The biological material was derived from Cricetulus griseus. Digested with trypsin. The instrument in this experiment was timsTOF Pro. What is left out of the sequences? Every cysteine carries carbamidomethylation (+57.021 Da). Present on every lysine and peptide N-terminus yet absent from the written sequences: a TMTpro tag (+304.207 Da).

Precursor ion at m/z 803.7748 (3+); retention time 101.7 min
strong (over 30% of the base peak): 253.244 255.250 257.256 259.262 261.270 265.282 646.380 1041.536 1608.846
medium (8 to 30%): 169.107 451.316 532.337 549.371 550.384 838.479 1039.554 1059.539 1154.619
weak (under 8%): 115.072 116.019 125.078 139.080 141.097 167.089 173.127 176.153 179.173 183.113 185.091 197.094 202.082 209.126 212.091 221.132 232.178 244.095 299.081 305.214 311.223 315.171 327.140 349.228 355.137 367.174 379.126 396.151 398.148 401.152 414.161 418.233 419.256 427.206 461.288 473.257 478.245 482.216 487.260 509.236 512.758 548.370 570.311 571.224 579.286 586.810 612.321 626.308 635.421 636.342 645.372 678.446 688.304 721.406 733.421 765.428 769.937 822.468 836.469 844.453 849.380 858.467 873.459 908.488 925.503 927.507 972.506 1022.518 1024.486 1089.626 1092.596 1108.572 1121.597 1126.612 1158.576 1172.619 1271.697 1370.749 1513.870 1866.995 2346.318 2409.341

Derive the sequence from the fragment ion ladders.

The precursor sits at m/z 803.7748 with charge 3+, so the neutral mass is 2408.303 Da.

Beginning at water plus a proton (19.018), read the y ions from the C-terminus:
y1 451.316: +432.298 = K(+304.21)
y2 550.384: +99.068 = V
y3 678.446: +128.062 = Q
y4 838.479: +160.033 = C(+57.02)
y5 925.503: +87.024 = S
y6 1039.554: +114.051 = N
Mass difference, last y ion to MH+: 1369.76 = a gap, left open

b-ion ladder, read starting at the N-terminus, from a single proton (1.007):
b1 419.256: +418.249 = N with the terminal +304.21
b2 532.337: +113.081 = L/I
b3 646.380: +114.043 = N
b(n) 972.506: +326.126 = tentatively Y + Y
b(n) 1059.539: +87.033 = S
b(n) 1172.619: +113.080 = L/I
b(n) 1271.697: +99.078 = V
b(n) 1370.749: +99.052 = V

That gives NLN<326.126>SLVVNSCQVK; these steps do not settle the rest. L = Leu or Ile.

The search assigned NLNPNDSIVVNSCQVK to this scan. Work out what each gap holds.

- PND: calculated 326.123, observed 326.126
Peptide mass: 2408.298 Da (calculated).

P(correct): 99%
Matched peaks: y(1) +K at 451.316 | y(2) +V at 550.384 | y(3) +Q at 678.446 | y(4) +C at 838.479 | y(5) +S at 925.503 | y(6) +N at 1039.554 | b(1) +N at 419.256 | b(2) +L at 532.337 | b(3) +N at 646.380 | b(6) +PND at 972.506 | b(7) +S at 1059.539 | b(8) +I at 1172.619 | b(9) +V at 1271.697 | b(10) +V at 1370.749 | y(5)-17 at 908.488 | y(6)-17 at 1022.518 | y(7)-17 at 1121.597 | y(13)-18^2+ at 873.459 | b(7)-18 at 1041.536 | b(8)-18 at 1154.619 | internal PNDS at 414.161 | internal PNDSIV at 626.308 | cleaved tag at 305.214